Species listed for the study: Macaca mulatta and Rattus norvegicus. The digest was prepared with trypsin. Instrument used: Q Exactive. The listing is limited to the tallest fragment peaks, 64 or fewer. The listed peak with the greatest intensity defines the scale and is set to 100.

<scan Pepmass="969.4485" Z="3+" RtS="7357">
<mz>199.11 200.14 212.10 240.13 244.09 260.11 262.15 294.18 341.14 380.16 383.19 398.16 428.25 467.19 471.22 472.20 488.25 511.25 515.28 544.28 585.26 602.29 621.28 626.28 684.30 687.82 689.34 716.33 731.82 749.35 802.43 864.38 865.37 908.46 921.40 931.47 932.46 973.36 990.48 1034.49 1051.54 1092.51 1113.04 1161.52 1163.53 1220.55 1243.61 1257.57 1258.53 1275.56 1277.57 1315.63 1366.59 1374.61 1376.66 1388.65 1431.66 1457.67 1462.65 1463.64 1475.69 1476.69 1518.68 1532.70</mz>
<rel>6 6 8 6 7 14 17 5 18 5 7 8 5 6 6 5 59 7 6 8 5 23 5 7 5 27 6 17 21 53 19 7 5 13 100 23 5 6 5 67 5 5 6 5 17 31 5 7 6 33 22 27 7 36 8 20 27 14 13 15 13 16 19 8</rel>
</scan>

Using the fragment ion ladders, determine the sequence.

The neutral mass is 2905.324 Da for the 3+ precursor at m/z 969.4485.

The y ladder begins at 19.018 (water plus a proton) and is read from the C-terminus:
y2 262.15: +243.13 = a gap that may be D + K, or R + S (this step gives no order)
y4 488.25: +226.10 = a gap that may be E + P (this step gives no order)
y5 602.29: +114.04 = N
y6 749.35: +147.06 = F
y7 864.38: +115.03 = D
y8 921.40: +57.02 = G
y9 1034.49: +113.09 = L/I
y10 1163.53: +129.04 = E
y11 1220.55: +57.02 = G
y12 1277.57: +57.02 = G
y13 1374.61: +97.04 = P
y15 1518.68: +144.07 = a gap that may be G + S (this step gives no order)
Going from the last y ion to the whole peptide (MH+): 1387.65 = a gap that this step does not resolve

Reading the b ions from the N-terminus, with a proton (1.007) as the start:
b2 200.14: +199.13 = a gap that may be A + K (this step gives no order)
b4 428.25: +228.11 = a gap that may be D + L/I, or E + V, or M + P (this step gives no order)
b5 515.28: +87.03 = S
b7 689.34: +174.06 = a gap that may be A + C, or S + S (this step gives no order)
b8 802.43: +113.09 = L/I
b9 931.47: +129.04 = E
b(n) 1275.56: +344.09 = a gap that this step does not resolve
b(n) 1388.65: +113.09 = L/I
b(n) 1475.69: +87.04 = S
b(n) 1532.70: +57.01 = G

Putting the steps together: [gap 199.13][gap 228.11]S[gap 174.06]LE[gap 344.09]LSGPGGELGDFN[gap 226.10][gap 243.13]. This is not a full sequence. Leu and Ile weigh the same, so both are written L.

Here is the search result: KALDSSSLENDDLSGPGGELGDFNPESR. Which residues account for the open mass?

KA weighs 199.132, for the gap of 199.13.
LD weighs 228.111, for the gap of 228.11.
SS weighs 174.064, for the gap of 174.06.
NDD weighs 344.097, for the gap of 344.09.
PE weighs 226.095, for the gap of 226.10.
SR weighs 243.133, for the gap of 243.13.
Total: 2905.321 Da calculated, 2905.324 Da from the precursor.

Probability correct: 99%
Labelled peaks: b(2) at 200.14; NP internal at 212.10; EN internal at 244.09; y(2) at 262.15; NPE internal at 341.14; b(4) at 428.25; y(4)-NH3 at 471.22; LEND internal at 472.20; y(4) at 488.25; PGGELG internal at 511.25; b(5) at 515.28; y(5)-NH3 at 585.26; y(5) at 602.29; y(13)^2+ at 687.82; b(7) at 689.34; y(14)^2+ at 716.33; y(6) at 749.35; b(8) at 802.43; y(7) at 864.38; y(17)-NH3^2+ at 865.37; y(8) at 921.40; b(9) at 931.47; y(9) at 1034.49; y(10) at 1163.53; y(11) at 1220.55; b(12)-H2O at 1257.57; b(12)-NH3 at 1258.53; b(12) at 1275.56; y(12) at 1277.57; b(27)^2+ at 1366.59; y(13) at 1374.61; b(13) at 1388.65; y(14) at 1431.66; b(14)-H2O at 1457.67; b(14) at 1475.69; b(14) isotope at 1476.69; y(15) at 1518.68; b(15) at 1532.70